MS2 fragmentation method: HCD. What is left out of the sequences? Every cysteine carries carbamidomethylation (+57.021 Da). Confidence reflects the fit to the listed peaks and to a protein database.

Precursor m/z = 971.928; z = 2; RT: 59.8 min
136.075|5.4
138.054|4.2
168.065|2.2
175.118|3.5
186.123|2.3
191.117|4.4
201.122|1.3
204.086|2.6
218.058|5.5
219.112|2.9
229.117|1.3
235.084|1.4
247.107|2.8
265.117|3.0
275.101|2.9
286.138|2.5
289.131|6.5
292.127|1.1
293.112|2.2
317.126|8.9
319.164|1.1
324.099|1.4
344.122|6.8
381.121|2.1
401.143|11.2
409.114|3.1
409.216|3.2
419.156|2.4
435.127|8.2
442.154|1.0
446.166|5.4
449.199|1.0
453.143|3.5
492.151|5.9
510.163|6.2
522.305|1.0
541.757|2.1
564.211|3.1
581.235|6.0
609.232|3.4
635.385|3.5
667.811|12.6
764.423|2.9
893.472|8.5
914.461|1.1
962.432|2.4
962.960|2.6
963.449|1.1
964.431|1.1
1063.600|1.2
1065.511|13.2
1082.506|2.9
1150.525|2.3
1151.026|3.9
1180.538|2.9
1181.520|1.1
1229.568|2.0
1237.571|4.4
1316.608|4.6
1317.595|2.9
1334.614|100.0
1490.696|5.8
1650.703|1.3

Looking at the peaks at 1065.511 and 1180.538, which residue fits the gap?
gap=115.027; residue=aspartate (D); residue mass=115.027

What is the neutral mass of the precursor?
M = (m/z − 1.00728) × 2 = 1941.841 Da.

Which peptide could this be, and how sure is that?
EYCGVPGDGDEELLRFS - 0.99

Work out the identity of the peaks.
y12 at 1334.614, y9 at 1065.511, y12^2+ at 667.811, int(CGV) at 317.126, y7 at 893.472, b3-H2O at 435.127, b4 at 510.163, a5 at 581.235, b4-H2O at 492.151, y14 at 1490.696, int(CG) at 218.058, Imm-Y at 136.075, y12-H2O at 1316.608, y11 at 1237.571, b3 at 453.143, y5 at 635.385, b5 at 609.232, y3 at 409.216, a2 at 265.117, y12-NH3 at 1317.595, b2-H2O at 275.101, y10 at 1180.538, y6 at 764.423, b2 at 293.112, int(YCG) at 381.121, int(YC) at 324.099, y4 at 522.305, int(PGDGD) at 442.154

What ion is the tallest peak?
Peak at m/z 1334.614, assigned y12: the last 12 residues (PGDGDEELLRFS), charge 1+.

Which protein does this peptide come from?
Protein AMBP (AMBP, P02760), residues 335 to 351.

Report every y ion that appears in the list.
y3, y4, y5, y6, y7, y9, y10, y11, y12 and y14.

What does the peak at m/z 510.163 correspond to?
Peak m/z 510.163 -> b4: the first 4 residues (EYCG), charge 1+.